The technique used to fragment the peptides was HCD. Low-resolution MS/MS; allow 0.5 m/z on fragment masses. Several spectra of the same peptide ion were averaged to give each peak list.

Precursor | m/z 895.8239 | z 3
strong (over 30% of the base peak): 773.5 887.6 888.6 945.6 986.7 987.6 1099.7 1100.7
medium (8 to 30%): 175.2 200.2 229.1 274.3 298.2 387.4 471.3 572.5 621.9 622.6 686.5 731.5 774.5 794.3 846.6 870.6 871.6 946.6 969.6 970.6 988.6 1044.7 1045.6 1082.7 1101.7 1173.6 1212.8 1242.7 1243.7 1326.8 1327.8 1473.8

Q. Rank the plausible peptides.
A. KNEVFLDVVESVNILVNSNGQIVR
Est. probability: 0.99

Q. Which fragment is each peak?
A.
887.6 y(8)
986.7 y(9)
1099.7 y(10)
987.6 y(9) M+1
888.6 y(8) M+1
1100.7 y(10) M+1
945.6 b(8)
773.5 y(7)
1326.8 y(12)
846.6 b(7)
794.3 b(14)++
1044.7 b(9)
686.5 y(6)
175.2 y(1)
870.6 y(8)-NH3
572.5 y(5)
1242.7 b(11)-H2O
946.6 b(8) M+1
1327.8 y(12) M+1
1045.6 b(9) M+1
1082.7 y(10)-NH3
731.5 b(6)
1212.8 y(11)
1173.6 b(10)
471.3 b(4)
774.5 y(7) M+1
387.4 y(3)
274.3 y(2)
1473.8 b(13)
1243.7 b(11)-H2O M+1
871.6 y(8)-NH3 M+1